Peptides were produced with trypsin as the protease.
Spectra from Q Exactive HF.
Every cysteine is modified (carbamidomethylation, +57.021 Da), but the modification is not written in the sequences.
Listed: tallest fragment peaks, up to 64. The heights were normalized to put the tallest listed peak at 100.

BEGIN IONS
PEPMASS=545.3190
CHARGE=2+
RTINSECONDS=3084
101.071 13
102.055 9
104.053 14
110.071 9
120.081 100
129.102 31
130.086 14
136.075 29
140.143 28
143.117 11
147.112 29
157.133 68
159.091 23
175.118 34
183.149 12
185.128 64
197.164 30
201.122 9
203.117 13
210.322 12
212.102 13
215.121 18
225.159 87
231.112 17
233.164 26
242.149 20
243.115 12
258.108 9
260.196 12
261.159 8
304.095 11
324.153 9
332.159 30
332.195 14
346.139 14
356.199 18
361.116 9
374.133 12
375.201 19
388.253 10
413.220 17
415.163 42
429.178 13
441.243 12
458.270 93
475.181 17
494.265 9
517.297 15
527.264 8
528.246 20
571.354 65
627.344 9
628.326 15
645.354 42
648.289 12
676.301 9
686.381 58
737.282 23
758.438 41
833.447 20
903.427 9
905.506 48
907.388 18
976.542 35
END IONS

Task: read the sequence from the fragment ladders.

From precursor m/z 545.3190 and charge 2+, the neutral mass comes to 1088.623 Da.

y ladder from the C-terminus, baseline water + proton = 19.018:
y1 147.112: +128.094 = K
y2 260.196: +113.084 = L/I
y3 388.253: +128.057 = Q
y4 517.297: +129.044 = E
y5 645.354: +128.057 = Q
y6 758.438: +113.084 = L/I
y7 905.506: +147.068 = F
y8 976.542: +71.036 = A
Interval from the last y ion to the full peptide (MH+): 113.09 = L/I

Take a proton (1.007) as the start and read the b series from the N-terminus:
b2 185.128: +184.121 = a gap (could be A + L/I, in either order)
b3 332.195: +147.067 = F

The peptide assignment is IAFLQEQLK, for which the calculated mass is 1088.623 Da. The mass differences alone cannot distinguish L from I.

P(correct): 99%
Annotation:
ion	m/z
imm(F)	120.081
a2	157.133
b2	185.128
y7	905.506
y5	645.354
y6	758.438
y8	976.542
y1-H2O	129.102
y1	147.112
y4	517.297
y5-NH3	628.326
y1-NH3	130.086
b3	332.195
imm(Q)	101.071
y2	260.196
y3	388.253
imm(E)	102.055
y5-H2O	627.344